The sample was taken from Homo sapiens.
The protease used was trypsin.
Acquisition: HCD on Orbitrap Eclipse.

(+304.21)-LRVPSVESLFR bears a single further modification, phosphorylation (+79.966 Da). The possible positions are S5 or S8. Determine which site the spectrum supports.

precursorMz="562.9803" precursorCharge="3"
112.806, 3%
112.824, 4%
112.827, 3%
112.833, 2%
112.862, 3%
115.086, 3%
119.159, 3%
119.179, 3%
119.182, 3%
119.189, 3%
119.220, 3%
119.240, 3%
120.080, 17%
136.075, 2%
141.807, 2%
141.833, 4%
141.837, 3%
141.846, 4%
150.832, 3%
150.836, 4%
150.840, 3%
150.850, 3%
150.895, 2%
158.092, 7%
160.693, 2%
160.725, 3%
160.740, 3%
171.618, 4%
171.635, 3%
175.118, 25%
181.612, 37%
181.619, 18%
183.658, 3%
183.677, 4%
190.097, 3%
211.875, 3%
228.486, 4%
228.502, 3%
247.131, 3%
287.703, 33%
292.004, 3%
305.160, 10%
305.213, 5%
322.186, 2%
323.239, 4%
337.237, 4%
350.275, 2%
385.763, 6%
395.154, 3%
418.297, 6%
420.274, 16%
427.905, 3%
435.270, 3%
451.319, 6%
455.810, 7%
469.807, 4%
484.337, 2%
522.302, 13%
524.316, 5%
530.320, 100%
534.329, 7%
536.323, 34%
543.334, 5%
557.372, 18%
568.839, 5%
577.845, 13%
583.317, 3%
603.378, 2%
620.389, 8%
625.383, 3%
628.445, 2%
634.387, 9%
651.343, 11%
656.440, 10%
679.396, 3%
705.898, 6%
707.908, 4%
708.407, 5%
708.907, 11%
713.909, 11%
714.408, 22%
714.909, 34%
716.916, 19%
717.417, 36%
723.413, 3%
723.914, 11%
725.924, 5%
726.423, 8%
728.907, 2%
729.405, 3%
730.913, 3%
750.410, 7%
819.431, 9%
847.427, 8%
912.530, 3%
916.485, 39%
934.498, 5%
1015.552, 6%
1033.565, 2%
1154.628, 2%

The answer is S5, corresponding to (+304.21)-LRVPS(+79.97)VESLFR. Localization to S5 is in line with y4 at 522.302, y5 at 651.343 and y6 at 750.410; localization to S8 is not.

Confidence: 99%
Ions assigned: 120.080 immonium F, 158.092 y1-NH3, 175.118 y1, 287.703 b2^2+, 305.160 y2-NH3, 305.213 tag ion, 322.186 y2, 337.237 b3^2+, 385.763 b4^2+, 418.297 b1, 420.274 b5-H3PO4^2+, 435.270 y3, 469.807 b6-H3PO4^2+, 522.302 y4, 530.320 parent-H3PO4^3+, 534.329 b7-H3PO4^2+, 557.372 b2-NH3, 577.845 b8-H3PO4^2+, 583.317 b7^2+, 634.387 b9-H3PO4^2+, 651.343 y5, 656.440 b3-NH3, 750.410 y6, 819.431 y7-H3PO4, 916.485 y8-H3PO4, 1015.552 y9-H3PO4